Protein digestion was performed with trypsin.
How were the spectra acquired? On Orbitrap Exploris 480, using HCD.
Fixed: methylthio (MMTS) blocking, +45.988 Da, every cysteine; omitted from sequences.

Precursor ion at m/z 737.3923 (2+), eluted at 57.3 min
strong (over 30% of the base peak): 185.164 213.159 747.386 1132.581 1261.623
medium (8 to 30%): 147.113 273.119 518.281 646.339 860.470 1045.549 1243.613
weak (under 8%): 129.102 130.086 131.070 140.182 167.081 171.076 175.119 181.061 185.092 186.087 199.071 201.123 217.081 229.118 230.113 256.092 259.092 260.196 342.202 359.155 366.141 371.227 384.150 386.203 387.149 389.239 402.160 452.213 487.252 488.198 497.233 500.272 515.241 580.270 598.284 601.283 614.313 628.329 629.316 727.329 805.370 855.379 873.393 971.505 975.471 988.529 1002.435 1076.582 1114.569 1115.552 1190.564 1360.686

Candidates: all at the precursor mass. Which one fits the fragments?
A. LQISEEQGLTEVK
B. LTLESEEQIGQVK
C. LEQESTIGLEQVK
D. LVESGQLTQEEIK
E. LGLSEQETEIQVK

D
Count the b and y ions that match: 2 for A, 2 for B, 3 for C, 15 for D and 5 for E.

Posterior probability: 0.99
Peak assignments: y1-H2O at 129.102, y1-NH3 at 130.086, y1 at 147.113, a2 at 185.164, int. GQ at 186.087, int. ES-H2O at 199.071, int. VE-CO at 201.123, b2 at 213.159, int. ES at 217.081, int. VE at 229.118, int. TQ at 230.113, int. EE at 259.092, y2 at 260.196, int. SGQ at 273.119, b3 at 342.202, int. TQE at 359.155, y3-H2O at 371.227, int. SGQL at 386.203, int. QEE at 387.149, y3 at 389.239, int. ESGQ at 402.160, int. TQEE at 488.198, y4-H2O at 500.272, y4 at 518.281, b6 at 614.313, y5-H2O at 628.329, y5-NH3 at 629.316, y5 at 646.339, y6 at 747.386, y7 at 860.470, y8-NH3 at 971.505, y8 at 988.529, y9 at 1045.549, y10-H2O at 1114.569, y10-NH3 at 1115.552, y10 at 1132.581, y11-H2O at 1243.613, y11 at 1261.623, y12 at 1360.686